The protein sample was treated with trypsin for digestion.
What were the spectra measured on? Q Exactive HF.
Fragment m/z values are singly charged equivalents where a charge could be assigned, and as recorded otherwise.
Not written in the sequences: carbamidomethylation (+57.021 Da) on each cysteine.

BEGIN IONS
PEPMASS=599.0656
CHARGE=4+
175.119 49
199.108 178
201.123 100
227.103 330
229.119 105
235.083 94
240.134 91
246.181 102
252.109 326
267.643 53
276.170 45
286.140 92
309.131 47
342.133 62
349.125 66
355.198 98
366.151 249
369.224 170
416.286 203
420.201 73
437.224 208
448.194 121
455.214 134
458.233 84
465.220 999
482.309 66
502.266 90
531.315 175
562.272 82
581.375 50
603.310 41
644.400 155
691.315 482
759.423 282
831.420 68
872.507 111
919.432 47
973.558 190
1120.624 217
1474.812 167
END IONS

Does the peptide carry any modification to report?
No, nothing to report.

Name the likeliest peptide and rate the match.
NHGGVPEIDPEKFTLDIDGLVK
How sure: 99%

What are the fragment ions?
* 246.181 = y2
* 416.286 = y4
* 531.315 = y5
* 644.400 = y6
* 759.423 = y7
* 872.507 = y8
* 973.558 = y9
* 1120.624 = y10
* 1474.812 = y13
* 252.109 = b2
* 309.131 = b3
* 366.151 = b4
* 465.220 = b5
* 562.272 = b6
* 691.315 = b7
* 919.432 = b9
* 235.083 = b2-NH3
* 349.125 = b4-NH3
* 448.194 = b5-NH3
* 437.224 = a5
* 199.108 = int(PE-CO)
* 201.123 = int(ID-CO)
* 227.103 = int(PE)
* 229.119 = int(ID)
* 276.170 = int(KF)
* 286.140 = int(IDG)
* 355.198 = int(PEK)
* 455.214 = int(PEID)
* 502.266 = int(PEKF)
* 603.310 = int(PEKFT)

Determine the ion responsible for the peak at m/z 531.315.
What appears at m/z 531.315 is y5, namely the last 5 residues (DGLVK), charge 1+.

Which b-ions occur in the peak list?
b2, b3, b4, b5, b6, b7 and b9.

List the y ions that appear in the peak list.
y2, y4, y5, y6, y7, y8, y9, y10 and y13.

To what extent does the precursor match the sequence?
Error +2.4 ppm vs. calculated m/z 599.0641.